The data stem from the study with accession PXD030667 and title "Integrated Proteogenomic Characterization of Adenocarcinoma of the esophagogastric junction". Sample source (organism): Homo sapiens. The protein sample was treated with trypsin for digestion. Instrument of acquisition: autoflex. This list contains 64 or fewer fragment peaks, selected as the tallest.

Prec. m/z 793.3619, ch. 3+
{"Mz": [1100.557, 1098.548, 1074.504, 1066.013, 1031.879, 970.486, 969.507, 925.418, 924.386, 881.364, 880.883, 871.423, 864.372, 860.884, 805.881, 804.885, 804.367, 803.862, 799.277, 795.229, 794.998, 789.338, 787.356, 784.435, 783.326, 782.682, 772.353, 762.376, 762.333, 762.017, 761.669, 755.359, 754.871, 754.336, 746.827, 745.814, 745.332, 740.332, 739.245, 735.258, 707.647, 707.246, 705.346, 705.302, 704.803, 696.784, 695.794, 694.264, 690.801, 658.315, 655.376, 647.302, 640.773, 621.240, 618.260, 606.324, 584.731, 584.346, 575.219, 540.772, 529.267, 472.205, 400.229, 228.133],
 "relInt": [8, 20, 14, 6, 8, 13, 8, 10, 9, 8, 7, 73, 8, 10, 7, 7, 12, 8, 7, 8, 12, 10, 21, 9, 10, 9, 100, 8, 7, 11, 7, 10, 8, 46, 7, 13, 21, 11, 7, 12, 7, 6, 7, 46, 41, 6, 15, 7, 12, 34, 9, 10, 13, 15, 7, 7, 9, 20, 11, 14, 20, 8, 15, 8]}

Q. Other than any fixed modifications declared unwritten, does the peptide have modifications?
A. Yes, record phosphorylation on T7.

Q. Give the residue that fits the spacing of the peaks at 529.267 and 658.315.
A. Difference 129.048, in line with glutamate (E) (residue mass 129.043).

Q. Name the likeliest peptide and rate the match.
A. {"QVEKEET[Phospho]NEIQVVNEEPQR": "99%"}

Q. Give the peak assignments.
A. 228.133: b2, 400.229: y3, 472.205: internal-VNEE, 529.267: y4, 540.772: y9-18^2+, 575.219: b9-18^2+, 606.324: y10^2+, 640.773: b10^2+, 658.315: y5, 695.794: b11-18^2+, 704.803: b11^2+, 705.302: b11^2+ isotope, 705.346: b12-98^2+, 745.332: b12-18^2+, 745.814: b12-17^2+, 754.336: b12^2+, 754.871: b13-98^2+, 772.353: y6, 787.356: parent-18^3+, 803.862: b13^2+, 804.367: b13^2+ isotope, 860.884: b14^2+, 871.423: y7, 924.386: b7, 925.418: b15^2+, 970.486: y8, 1098.548: y9